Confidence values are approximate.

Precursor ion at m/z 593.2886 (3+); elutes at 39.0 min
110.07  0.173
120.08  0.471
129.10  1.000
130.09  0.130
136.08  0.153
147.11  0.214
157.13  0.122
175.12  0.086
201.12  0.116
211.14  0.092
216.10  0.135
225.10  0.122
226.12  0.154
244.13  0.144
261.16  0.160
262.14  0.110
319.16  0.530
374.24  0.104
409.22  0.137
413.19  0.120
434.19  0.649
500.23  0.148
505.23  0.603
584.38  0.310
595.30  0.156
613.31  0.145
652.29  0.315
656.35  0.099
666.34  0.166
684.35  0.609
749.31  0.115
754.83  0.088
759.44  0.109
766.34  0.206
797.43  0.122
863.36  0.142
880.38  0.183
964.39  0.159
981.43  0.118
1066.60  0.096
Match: FQHSLAITNNFAN[Deamidated]GDK
Confidence: secure
Theoretical neutral mass: 1776.8431 Da
Precursor error: +0.5 ppm
Share of listed intensity explained: 83%
Backbone bonds with an ion: 13 of 15
Organism: Homo sapiens
Neutral mass: 1776.844 Da
Fragment matches:
* 129.10 = y(1)-18
* 434.19 = y(4)
* 684.35 = b(6)
* 505.23 = y(5)
* 319.16 = y(3)
* 120.08 = imm. F
* 652.29 = y(6)
* 147.11 = y(1)
* 766.34 = y(7)
* 880.38 = y(8)
* 110.07 = imm. H
* 666.34 = b(6)-18
* 964.39 = y(9)-17
* 595.30 = b(5)-18
* 500.23 = b(4)
* 613.31 = b(5)
* 244.13 = y(2)-18
* 863.36 = y(8)-17
* 409.22 = int. HSLA
* 216.10 = int. TN
* 130.09 = y(1)-17
* 225.10 = int. HS
* 797.43 = b(7)
* 413.19 = b(3)
* 981.43 = y(9)
* 201.12 = int. SL
* 749.31 = y(7)-17
* 262.14 = y(2)
* 656.35 = a(6)

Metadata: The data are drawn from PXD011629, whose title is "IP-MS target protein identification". Experimental condition: material: SDS-PAGE gel band of immunoprecipitate; treatment: immunoprecipitation with monoclonal antibody; extract: antibody pull-down, in-gel digest. Cleavage enzyme: trypsin. The peptide ions were fragmented by HCD.